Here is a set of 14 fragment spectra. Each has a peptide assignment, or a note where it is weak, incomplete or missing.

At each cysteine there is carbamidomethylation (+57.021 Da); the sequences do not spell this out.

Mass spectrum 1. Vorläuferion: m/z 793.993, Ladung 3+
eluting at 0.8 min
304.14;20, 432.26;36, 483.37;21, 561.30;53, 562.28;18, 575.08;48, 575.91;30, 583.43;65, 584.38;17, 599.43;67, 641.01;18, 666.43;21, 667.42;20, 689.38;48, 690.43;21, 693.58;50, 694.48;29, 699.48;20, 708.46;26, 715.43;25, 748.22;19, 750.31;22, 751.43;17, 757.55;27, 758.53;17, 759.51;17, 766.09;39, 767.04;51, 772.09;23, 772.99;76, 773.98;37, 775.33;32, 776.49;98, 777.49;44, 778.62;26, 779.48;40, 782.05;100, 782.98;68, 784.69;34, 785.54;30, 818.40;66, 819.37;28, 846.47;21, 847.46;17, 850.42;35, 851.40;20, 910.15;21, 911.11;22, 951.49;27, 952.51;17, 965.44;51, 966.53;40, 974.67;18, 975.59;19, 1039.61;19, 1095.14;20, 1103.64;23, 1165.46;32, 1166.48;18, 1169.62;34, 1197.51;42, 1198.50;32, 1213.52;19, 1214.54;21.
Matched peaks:
ion	m/z
y2 +ER	304.14
y3 +Q	432.26
y4 +E	561.30
y5 +Q	689.38
y6 +E	818.40
y7 +M[Oxidation]	965.44
y7(2+)	483.37
y10(2+) +MDW[Dioxidation]	715.43
y11(2+) +T	766.09
b8	779.48
b9 +A	850.42
b10 +T	951.49
b12 +MD	1197.51
b12(2+)	599.43
b14(2+) +W[Dioxidation]M[Oxidation]	782.05
b15(2+) +E	846.47
b19(2+)	1103.64
b13-H2O(2+)	699.48
b14-H2O(2+)	772.99
b7 or b13(2+)	708.46
y4 iso1	562.28
y5 iso1	690.43
y6 iso1	819.37
b9 iso1	851.40
b10 iso1	952.51
y7 iso1	966.53
b12 iso1	1198.50
Sequence: IGEVHDGAATMDW[Dioxidation]M[Oxidation]EQEQER
Reliability: leaning, 75%
Other candidates: IGEVHDGAATM[Dioxidation]DWM[Oxidation]EQEQER [doubtful, 10%]

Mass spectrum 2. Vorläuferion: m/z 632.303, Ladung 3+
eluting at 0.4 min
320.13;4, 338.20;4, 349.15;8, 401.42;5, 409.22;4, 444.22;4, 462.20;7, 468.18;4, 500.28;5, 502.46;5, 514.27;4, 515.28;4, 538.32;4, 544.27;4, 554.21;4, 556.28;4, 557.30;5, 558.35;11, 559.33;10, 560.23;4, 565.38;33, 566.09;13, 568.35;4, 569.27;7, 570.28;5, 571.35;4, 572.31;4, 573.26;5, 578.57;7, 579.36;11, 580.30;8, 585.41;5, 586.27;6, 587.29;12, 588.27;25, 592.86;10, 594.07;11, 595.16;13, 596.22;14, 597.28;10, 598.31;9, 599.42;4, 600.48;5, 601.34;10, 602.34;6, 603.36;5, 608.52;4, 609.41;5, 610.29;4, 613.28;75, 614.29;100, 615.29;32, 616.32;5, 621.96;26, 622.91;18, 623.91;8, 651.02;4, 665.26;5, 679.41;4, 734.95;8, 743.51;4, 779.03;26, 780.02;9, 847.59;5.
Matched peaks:
ion	m/z
y5	594.07
y6 +A	665.26
y10(2+)	558.35
y14(2+)	779.03
y15(3+) +H	565.38
b3 +SLH	338.20
b4 +A	409.22
y11-H2O(2+)	613.28
Sequence: SLHAQNQPTDHAYAGQR at M+1
Reliability: confident, 99%
Other candidates: none in contention

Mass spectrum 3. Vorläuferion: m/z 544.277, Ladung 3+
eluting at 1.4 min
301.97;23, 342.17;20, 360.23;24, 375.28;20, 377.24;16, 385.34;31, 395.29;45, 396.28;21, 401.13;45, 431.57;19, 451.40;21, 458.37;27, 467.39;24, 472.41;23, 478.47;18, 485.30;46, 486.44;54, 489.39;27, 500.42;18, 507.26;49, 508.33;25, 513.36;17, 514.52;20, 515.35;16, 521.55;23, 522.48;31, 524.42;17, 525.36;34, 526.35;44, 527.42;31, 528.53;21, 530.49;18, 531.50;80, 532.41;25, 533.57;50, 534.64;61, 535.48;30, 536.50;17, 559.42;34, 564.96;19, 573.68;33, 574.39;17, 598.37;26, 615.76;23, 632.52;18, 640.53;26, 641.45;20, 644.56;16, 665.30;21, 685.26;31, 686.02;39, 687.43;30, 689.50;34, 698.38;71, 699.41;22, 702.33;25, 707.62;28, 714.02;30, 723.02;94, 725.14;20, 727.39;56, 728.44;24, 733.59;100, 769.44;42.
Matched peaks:
ion	m/z
y3 +YRF	485.30
y6 +GVG	698.38
y7 +A	769.44
y7(2+)	385.34
y11(2+)	615.76
y12(2+) +V	665.30
y13(2+) +D	723.02
b7(2+)	375.28
b9(2+) +IA	467.39
b14(2+)	733.59
b5 or b9-H2O(2+)	458.37
y6 iso1	699.41
Sequence: SVDVGTW[Trp->Kynurenin]IAGVGYRF
Reliability: leaning, 75%
Other candidates: something else [doubtful, 25%]

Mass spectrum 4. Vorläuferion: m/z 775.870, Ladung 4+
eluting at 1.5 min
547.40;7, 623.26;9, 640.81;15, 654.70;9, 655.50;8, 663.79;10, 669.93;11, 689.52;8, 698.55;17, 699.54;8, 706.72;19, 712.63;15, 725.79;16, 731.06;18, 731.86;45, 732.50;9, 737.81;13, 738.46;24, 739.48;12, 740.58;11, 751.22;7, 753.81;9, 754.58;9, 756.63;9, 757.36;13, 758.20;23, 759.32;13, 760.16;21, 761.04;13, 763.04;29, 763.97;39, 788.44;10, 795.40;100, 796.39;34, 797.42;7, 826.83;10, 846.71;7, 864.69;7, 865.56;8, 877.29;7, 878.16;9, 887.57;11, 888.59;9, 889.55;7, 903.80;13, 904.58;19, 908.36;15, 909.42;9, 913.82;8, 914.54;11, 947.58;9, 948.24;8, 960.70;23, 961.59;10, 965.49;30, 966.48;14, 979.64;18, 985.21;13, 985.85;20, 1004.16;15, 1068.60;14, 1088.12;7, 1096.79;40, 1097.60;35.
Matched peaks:
ion	m/z
y5	623.26
y6 +D	738.46
y7 +G	795.40
y8 +L	908.36
y9 +G	965.49
y10(2+) +Q	547.40
b12(2+)	698.55
b16(2+)	904.58
b19(2+) +LSQ	1068.60
b20(2+) +G	1096.79
b20(3+)	731.86
b20-H2O(2+)	1088.12
y6 iso1	739.48
y7 iso1	796.39
y8 iso1	909.42
y9 iso1	966.48
Sequence: FDHHSIVGDNWSPSLN[Deamidated]LSQGLGDDFTLK
Reliability: tentative, 40%
Other candidates: FDHHSIVGDNWSPSLNLSQ[Deamidated]GLGDDFTLK [doubtful, 20%]; FDHHSIVGDN[Deamidated]WSPSLNLSQGLGDDFTLK [doubtful, 15%]; FDHHSIVGDNWSPSLNLSQGLGDDFTLK at M+1 [doubtful, 15%]

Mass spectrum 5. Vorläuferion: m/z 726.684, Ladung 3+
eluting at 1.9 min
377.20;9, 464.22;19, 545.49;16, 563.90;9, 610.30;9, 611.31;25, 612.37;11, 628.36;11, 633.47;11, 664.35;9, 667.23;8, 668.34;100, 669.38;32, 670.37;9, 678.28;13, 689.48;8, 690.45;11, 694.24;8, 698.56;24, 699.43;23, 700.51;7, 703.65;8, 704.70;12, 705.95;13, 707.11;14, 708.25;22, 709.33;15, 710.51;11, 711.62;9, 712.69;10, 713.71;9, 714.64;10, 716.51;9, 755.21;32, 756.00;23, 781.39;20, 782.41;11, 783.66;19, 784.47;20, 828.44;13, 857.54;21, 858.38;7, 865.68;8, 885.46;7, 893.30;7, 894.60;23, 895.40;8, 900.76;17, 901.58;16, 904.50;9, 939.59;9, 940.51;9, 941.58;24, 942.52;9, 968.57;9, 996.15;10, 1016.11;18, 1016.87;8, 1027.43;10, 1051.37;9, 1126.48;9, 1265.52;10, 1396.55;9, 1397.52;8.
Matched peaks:
ion	m/z
y3 +VMK	377.20
y4 +S	464.22
y5 +F	611.31
y6 +G	668.34
y7 +L	781.39
y9 +DM	1027.43
y10 +V	1126.48
y10(2+)	563.90
y15(2+)	865.68
y16(2+) +G	894.60
b6	610.30
b10	1051.37
b12 +VD	1265.52
b12(2+)	633.47
b13 +M	1396.55
b14(2+) +L	755.21
b17(2+) +GFS	900.76
y16-H2O(2+)	885.46
b7-NH3	708.25
b18-H2O(2+)	941.58
b19(2+) or y18-H2O(2+)	1016.11
y5 iso1	612.37
y6 iso1	669.38
y7 iso1	782.41
b13 iso1	1397.52
Sequence: GANFGYDNLVVDMLGFSVMK at M+1
Reliability: confident, 99%
Other candidates: none in contention

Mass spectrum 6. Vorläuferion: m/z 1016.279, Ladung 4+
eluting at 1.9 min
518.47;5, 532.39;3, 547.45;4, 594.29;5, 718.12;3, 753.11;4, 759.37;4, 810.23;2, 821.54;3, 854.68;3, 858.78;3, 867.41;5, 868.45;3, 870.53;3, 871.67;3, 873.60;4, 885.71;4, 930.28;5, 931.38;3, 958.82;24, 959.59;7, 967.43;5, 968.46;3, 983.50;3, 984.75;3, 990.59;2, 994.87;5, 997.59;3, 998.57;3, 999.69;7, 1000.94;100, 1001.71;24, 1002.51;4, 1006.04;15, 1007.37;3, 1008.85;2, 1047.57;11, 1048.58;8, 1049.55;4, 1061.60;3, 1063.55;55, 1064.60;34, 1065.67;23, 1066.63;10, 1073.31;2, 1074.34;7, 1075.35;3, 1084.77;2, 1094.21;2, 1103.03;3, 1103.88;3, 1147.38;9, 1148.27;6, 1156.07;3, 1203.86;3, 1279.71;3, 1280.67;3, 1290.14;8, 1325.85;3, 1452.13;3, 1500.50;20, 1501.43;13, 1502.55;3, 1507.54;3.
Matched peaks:
ion	m/z
y5	547.45
y7 +PD	759.37
y18(2+)	958.82
y21(2+) +YLT	1147.38
y22(2+) +L	1203.86
y29(2+)	1500.50
y29(3+)	1000.94
b7	867.41
b9 +PV	1063.55
b24(2+)	1279.71
b7 iso1	868.45
b9 iso1	1064.60
Sequence: [Acetyl]-ILDAHM[Oxidation]QPVPPGVAGDLYLTGIQLAQGYLGRPDLTASR
Reliability: doubtful, 25%
Other candidates: [Acetyl]-ILDAH[Oxidation]MQPVPPGVAGDLYLTGIQLAQGYLGRPDLTASR [doubtful, 5%]; something else [leaning, 70%]

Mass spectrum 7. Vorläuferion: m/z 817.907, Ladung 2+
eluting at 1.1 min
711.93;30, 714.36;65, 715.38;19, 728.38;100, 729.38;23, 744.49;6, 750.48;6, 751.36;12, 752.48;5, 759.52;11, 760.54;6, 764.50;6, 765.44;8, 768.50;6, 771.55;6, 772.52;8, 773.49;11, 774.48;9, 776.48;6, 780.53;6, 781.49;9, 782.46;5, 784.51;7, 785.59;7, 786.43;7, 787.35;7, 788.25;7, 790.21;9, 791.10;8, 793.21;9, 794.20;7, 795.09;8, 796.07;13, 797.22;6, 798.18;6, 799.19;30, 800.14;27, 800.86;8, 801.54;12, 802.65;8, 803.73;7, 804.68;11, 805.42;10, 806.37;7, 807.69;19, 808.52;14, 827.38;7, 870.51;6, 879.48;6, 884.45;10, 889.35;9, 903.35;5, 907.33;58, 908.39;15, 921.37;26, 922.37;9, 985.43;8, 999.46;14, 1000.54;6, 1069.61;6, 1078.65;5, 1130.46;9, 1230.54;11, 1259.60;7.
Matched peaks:
ion	m/z
y6	728.38
y7 +V	827.38
y8 +G	884.45
y9 +D	999.46
y10 +M	1130.46
y11 +E	1259.60
y12(2+) +Y	711.93
b6	751.36
b8 +GV	907.33
b8-H2O	889.35
y6 iso1	729.38
b6 iso1	752.48
b8 iso1	908.39
y9 iso1	1000.54
Sequence: VLYEMDGVPE[Methyl]ELAR
Reliability: tentative, 40%
Other candidates: VLYEMDGVPEE[Methyl]LAR [tentative, 40%]; something else [doubtful, 20%]

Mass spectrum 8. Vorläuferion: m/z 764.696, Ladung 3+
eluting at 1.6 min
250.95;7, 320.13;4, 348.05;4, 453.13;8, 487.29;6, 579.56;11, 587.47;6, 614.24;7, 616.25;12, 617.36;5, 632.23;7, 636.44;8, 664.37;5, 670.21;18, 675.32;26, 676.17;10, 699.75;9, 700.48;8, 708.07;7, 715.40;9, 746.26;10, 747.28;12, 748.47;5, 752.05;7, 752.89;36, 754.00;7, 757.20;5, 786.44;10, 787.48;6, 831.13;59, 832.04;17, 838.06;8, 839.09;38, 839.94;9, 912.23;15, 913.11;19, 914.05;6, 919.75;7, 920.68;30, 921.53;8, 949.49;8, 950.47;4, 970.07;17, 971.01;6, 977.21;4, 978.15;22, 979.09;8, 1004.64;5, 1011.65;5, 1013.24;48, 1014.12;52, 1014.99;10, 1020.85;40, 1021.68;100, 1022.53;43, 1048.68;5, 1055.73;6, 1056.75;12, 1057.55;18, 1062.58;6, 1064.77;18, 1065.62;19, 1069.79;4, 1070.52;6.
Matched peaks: none
Sequence: no confident match

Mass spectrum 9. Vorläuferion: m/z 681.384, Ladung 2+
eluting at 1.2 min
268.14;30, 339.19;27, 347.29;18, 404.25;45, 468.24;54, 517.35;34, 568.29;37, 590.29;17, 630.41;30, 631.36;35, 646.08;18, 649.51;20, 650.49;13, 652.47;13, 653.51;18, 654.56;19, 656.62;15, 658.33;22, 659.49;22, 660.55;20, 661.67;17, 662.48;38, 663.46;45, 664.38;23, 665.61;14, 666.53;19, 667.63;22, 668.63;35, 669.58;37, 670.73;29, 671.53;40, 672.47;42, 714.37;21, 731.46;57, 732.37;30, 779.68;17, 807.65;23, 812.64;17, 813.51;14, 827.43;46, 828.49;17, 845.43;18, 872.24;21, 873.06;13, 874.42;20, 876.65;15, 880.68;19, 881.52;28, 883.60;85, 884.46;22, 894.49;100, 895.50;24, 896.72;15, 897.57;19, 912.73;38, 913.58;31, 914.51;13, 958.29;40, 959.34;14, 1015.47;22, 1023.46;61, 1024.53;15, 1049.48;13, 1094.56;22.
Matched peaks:
ion	m/z
y3 +TVK	347.29
y4 +G	404.25
y5 +L	517.35
y6 +I	630.41
y7 +T	731.46
y8 +Y	894.49
y9 +E	1023.46
y10 +A	1094.56
b3 +[Delta:H(2)C(2)]-IGA	268.14
b4 +A	339.19
b5 +E	468.24
b6 +Y	631.36
b8 +TI	845.43
b10 +LG	1015.47
b7-H2O	714.37
b8-H2O	827.43
p-H2O(2+)	672.47
b8-H2O iso1	828.49
y8 iso1	895.50
y9 iso1	1024.53
Sequence: [Delta:H(2)C(2)]-IGAAEYTILGTVK
Reliability: fairly confident, 85%
Other candidates: something else [doubtful, 15%]

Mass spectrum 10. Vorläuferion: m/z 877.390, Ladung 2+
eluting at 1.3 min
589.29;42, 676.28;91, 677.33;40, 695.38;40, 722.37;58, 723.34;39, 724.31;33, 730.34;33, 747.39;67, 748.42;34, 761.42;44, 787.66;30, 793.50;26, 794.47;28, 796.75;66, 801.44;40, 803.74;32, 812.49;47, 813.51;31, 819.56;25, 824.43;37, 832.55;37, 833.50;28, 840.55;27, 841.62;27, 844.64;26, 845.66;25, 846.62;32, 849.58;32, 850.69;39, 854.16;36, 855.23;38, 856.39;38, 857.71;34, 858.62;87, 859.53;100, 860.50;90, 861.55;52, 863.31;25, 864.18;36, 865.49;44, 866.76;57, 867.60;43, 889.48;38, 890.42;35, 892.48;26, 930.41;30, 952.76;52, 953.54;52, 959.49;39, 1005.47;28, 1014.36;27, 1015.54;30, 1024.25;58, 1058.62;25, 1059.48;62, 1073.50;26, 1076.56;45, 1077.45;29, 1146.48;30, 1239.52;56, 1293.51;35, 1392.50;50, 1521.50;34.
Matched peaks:
ion	m/z
y6	695.38
y7 +E	824.43
y8 +E	953.54
y11 +SQA	1239.52
b7	730.34
b8 +A	801.44
b9 +E	930.41
b10 +E	1059.48
b11 +S	1146.48
b12 +F	1293.51
Sequence: SQDLASQAEESFVEAE[Methyl]
Reliability: fairly confident, 90%
Other candidates: none in contention

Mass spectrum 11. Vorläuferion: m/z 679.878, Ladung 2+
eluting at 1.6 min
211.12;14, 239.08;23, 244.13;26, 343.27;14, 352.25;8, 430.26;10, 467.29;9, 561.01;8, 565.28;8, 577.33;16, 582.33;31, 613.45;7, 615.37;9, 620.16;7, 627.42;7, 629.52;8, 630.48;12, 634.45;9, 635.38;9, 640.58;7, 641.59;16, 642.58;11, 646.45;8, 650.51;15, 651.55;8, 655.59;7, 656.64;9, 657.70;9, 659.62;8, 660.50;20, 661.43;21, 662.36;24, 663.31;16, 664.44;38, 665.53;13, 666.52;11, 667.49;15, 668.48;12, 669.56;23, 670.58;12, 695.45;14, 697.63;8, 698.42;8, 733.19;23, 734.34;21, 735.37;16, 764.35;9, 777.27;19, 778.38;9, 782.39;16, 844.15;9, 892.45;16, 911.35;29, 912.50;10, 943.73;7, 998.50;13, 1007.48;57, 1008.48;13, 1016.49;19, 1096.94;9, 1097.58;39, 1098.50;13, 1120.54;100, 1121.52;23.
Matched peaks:
ion	m/z
y2 +PK	244.13
y3 +V	343.27
y4 +S	430.26
y5 +F	577.33
y6 +S	664.44
y7 +L	777.27
y8 +D	892.45
y9 +D	1007.48
y10 +I	1120.54
y10(2+)	561.01
b2 +[Delta:H(2)C(2)]-VL	239.08
b3 +I	352.25
b4 +D	467.29
b5 +D	582.33
b6 +L	695.45
b7 +S	782.39
b9 +FS	1016.49
y6-H2O	646.45
b5-NH3	565.28
b7-H2O	764.35
b9-H2O	998.50
b10-H2O	1097.58
a2	211.12
y6 iso1	665.53
y7 iso1	778.38
y9 iso1	1008.48
b10-H2O iso1	1098.50
y10 iso1	1121.52
Sequence: [Delta:H(2)C(2)]-VLIDDLSFSVPK
Reliability: leaning, 65%
Other candidates: something else [doubtful, 35%]

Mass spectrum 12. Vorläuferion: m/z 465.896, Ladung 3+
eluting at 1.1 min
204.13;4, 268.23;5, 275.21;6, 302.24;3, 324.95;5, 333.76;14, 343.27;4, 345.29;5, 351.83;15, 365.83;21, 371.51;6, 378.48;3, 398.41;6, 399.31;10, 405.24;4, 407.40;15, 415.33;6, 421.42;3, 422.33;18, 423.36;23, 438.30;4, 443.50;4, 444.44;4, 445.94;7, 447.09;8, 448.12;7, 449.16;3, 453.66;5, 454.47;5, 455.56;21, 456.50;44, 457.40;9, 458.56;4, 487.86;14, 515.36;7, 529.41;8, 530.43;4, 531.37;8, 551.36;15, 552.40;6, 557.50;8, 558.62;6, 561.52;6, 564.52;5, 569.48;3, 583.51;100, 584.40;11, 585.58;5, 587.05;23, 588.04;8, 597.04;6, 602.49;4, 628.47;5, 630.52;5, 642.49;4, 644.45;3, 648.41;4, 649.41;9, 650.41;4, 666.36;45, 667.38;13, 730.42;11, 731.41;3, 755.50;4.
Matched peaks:
ion	m/z
y2 +GK	204.13
y3 +A	275.21
y4 +F	422.33
y5 +E	551.36
y6 +D	666.36
y6(2+)	333.76
y7(2+) +F	407.40
b5	583.51
b6 +F	730.42
b6(2+)	365.83
b7(2+) +D	423.36
b8(2+) +E	487.86
y4-NH3	405.24
y5 iso1	552.40
b5 iso1	584.40
y6 iso1	667.38
b6 iso1	731.41
Sequence: KPQ[Deamidated]DLFDEFAGK
Reliability: fairly confident, 90%
Other candidates: none in contention

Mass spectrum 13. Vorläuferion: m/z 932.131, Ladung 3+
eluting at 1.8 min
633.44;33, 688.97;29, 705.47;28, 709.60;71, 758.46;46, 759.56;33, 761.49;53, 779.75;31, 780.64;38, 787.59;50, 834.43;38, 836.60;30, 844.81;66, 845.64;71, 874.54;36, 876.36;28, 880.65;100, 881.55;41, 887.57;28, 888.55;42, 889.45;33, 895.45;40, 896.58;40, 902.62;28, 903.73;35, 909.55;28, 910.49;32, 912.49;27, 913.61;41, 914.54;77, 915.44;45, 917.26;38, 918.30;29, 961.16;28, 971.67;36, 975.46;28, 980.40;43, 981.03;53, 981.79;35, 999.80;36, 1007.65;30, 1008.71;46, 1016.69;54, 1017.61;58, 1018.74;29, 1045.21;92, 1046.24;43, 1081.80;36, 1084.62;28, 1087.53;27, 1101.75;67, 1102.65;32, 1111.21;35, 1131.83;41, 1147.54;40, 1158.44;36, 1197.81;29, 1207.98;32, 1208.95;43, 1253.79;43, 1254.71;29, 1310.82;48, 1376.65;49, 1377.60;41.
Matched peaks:
ion	m/z
y5	633.44
y6 +Q	761.49
y7 +L	874.54
y12(2+)	709.60
y13(2+) +R	787.59
y14(2+) +D	844.81
y15(2+) +A	880.65
y17(2+) +SI	980.40
y18(2+) +E	1045.21
y19(2+) +L	1101.75
y20(2+) +L	1158.44
b6	705.47
b7 +E	834.43
b12	1376.65
b12(2+)	688.97
b20(2+)	1131.83
b22(2+) +ML	1253.79
b10-H2O	1087.53
b12 iso1	1377.60
Sequence: DYAELLESIADRPDAEMLQTMLLR at M+1
Reliability: confident, 99%
Other candidates: none in contention

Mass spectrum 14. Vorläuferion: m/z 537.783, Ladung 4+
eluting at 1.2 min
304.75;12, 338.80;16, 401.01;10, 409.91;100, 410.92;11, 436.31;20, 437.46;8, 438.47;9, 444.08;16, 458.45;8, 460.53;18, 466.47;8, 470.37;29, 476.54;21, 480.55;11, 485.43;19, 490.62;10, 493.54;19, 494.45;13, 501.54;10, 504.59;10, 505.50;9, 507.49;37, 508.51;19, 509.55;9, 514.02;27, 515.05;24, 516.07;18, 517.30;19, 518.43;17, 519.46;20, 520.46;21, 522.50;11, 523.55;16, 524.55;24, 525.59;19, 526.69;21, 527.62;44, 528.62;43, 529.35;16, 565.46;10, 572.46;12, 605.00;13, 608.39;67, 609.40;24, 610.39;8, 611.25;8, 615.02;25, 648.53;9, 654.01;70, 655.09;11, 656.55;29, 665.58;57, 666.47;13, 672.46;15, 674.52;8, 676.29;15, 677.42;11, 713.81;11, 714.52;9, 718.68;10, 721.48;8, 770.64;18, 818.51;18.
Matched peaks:
ion	m/z
y3 +NFR	436.31
y4 +A	507.49
y5 +T	608.39
y6 +I	721.48
y7 +P	818.51
y7(2+)	409.91
b5	517.30
b12(2+)	615.02
b13(2+) +T	665.58
b15(2+) +PI	770.64
y5 iso1	609.40
Sequence: GLM[Oxidation]AKPDGSIIETPITANFR at M+1
Reliability: fairly confident, 90%
Other candidates: GLMAKP[Oxidation]DGSIIETPITANFR at M+1 [doubtful, 10%]

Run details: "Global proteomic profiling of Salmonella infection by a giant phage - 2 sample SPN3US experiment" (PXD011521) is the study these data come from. The study profiles the proteome of Salmonella enterica serovar Typhimurium cells infected with the giant phage SPN3US. It compares them with an uninfected culture at 20 minutes post infection. Each sample's gel lane was cut into six slices that were analysed separately. The digestion used trypsin. Which instrument? LTQ Orbitrap Velos. Fragment tolerance: 0.5 m/z.